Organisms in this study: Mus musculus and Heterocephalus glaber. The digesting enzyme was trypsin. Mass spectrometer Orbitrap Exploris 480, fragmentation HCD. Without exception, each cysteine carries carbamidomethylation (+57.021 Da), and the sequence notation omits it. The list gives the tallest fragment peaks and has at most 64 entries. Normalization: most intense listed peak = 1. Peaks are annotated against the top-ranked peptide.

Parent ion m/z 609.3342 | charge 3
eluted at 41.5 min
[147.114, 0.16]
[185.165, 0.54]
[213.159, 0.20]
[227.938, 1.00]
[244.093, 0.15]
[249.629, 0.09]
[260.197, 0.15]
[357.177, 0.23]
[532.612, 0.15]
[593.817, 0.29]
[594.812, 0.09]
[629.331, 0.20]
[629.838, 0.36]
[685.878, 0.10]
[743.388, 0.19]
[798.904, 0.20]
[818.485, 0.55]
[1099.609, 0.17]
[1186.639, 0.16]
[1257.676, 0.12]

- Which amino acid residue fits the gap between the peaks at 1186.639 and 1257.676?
  A residue mass of 71.037, that of alanine (A), matches the observed gap of 71.037.

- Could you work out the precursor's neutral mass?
  With 1.00728 as the proton mass, (m/z − 1.00728) × 3 = 1824.981 Da.

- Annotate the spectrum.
  y(7) 818.485
a(2) 185.165
y(11)^2+ 593.817
int. LQD 357.177
b(2) 213.159
y(12)^2+ 629.331
y(15)-NH3^2+ 798.904
y(14)^2+ 743.388
y(10) 1099.609
y(11) 1186.639
y(1) 147.114
y(2) 260.197
int. QD 244.093
y(12) 1257.676
y(13)^2+ 685.878

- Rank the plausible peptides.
  VLQDIASGSHPFSQVLK 99%

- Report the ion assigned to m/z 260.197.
  At m/z 260.197 the ion is y(2), which denotes the last 2 residues (LK), charge 1+.

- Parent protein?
  NADH-ubiquinone oxidoreductase 75 kDa subunit, mitochondrial (GW7_17583, G5C5M0, Heterocephalus glaber), residues 451 to 467; it is shared, with other genes numbering 1.

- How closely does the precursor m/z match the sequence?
  Error in ppm: +4.0 (calculated m/z 609.3317).